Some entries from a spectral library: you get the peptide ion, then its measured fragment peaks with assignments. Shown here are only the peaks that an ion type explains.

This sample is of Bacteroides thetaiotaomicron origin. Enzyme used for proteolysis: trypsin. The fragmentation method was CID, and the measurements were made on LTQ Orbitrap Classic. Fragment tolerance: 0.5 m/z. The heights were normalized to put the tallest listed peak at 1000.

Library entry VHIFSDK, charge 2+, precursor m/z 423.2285
147.11 -- 30 "y1"
209.22 -- 47 "a2"
220.13 -- 192 "b2-NH3"
237.22 -- 555 "b2"
349.29 -- 44 "y3"
350.35 -- 201 "b3"
373.82 -- 579 "y6^2+"
414.41 -- 174 "precursor-H2O^2+"
496.31 -- 234 "y4"
609.37 -- 1000 "y5"
699.34 -- 94 "b6"
746.58 -- 23 "y6"
Estimated probability: 99%

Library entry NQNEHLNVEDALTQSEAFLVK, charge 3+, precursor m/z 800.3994
359.37 -- 35 "y3"
506.36 -- 54 "y4"
577.47 -- 30 "y5"
597.47 -- 65 "b10^2+"
632.90 -- 109 "b11^2+"
689.52 -- 129 "b12^2+"
706.53 -- 38 "y6"
740.00 -- 155 "b13^2+"
793.60 -- 33 "y7"
847.68 -- 56 "b15^2+"
921.54 -- 48 "y8"
947.46 -- 121 "b17^2+"
949.54 -- 28 "b8"
1004.56 -- 40 "y9-H2O"
1021.24 -- 217 "b18^2+"
1022.58 -- 86 "y9"
1023.57 -- 26 "y9 13C"
1077.78 -- 185 "b19^2+"
1118.05 -- 93 "b20-H2O^2+"
1127.31 -- 1000 "b20^2+"
1193.65 -- 21 "b10"
1264.67 -- 21 "b11"
Estimated probability: 99%

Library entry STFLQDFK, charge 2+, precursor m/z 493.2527
161.12 -- 38 "a2"
189.10 -- 133 "b2"
294.25 -- 158 "y2"
318.20 -- 91 "b3-H2O"
336.09 -- 37 "b3"
399.30 -- 227 "y6^2+"
409.33 -- 109 "y3"
421.33 -- 22 "a4"
449.18 -- 90 "b4"
450.04 -- 20 "b4 13C"
484.40 -- 1000 "precursor-H2O^2+"
537.29 -- 200 "y4"
577.31 -- 34 "b5"
650.45 -- 271 "y5"
674.32 -- 63 "b6-H2O"
692.29 -- 100 "b6"
797.46 -- 813 "y6"
798.48 -- 20 "y6 13C"
839.46 -- 43 "b7"
Estimated probability: 99%

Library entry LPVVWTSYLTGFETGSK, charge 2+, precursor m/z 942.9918
381.28 -- 83 "a4"
392.29 -- 184 "y4"
409.32 -- 119 "b4"
521.37 -- 134 "y5"
567.47 -- 83 "a5"
595.45 -- 213 "b5 or y11^2+"
668.45 -- 220 "y6 or a6"
678.37 -- 159 "b6-H2O"
696.42 -- 117 "b6"
725.44 -- 938 "y7"
726.45 -- 187 "y7 13C"
765.46 -- 110 "b7-H2O"
783.40 -- 72 "b7"
826.50 -- 894 "y8"
827.47 -- 216 "y8 13C"
828.99 -- 69 "y15-H2O^2+"
921.54 -- 175 "y9-H2O"
928.46 -- 181 "b8-H2O"
934.22 -- 469 "precursor-H2O^2+"
1059.57 -- 252 "b9"
1060.58 -- 109 "b9 13C"
1102.53 -- 444 "y10"
1103.60 -- 177 "y10 13C"
1160.55 -- 150 "b10"
1161.67 -- 73 "b10 13C"
1189.61 -- 723 "y11"
1190.61 -- 292 "y11 13C"
1217.55 -- 69 "b11"
1290.65 -- 1000 "y12"
1291.71 -- 395 "y12 13C"
1458.77 -- 91 "y13-H2O"
1459.81 -- 70 "y13-H2O 13C"
1476.73 -- 840 "y13"
1477.74 -- 502 "y13 13C"
1493.65 -- 111 "b13"
1494.65 -- 91 "b13 13C"
1575.74 -- 299 "y14"
1576.71 -- 275 "y14 13C"
Estimated probability: 99%

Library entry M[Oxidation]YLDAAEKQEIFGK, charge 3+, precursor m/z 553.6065
283.14 -- 118 "a2"
311.05 -- 87 "b2"
424.15 -- 88 "b3"
464.38 -- 57 "y4"
539.33 -- 74 "b4"
593.41 -- 54 "y5"
618.57 -- 564 "y11^2+"
675.11 -- 1000 "y12^2+"
756.51 -- 178 "y13^2+"
Estimated probability: 99%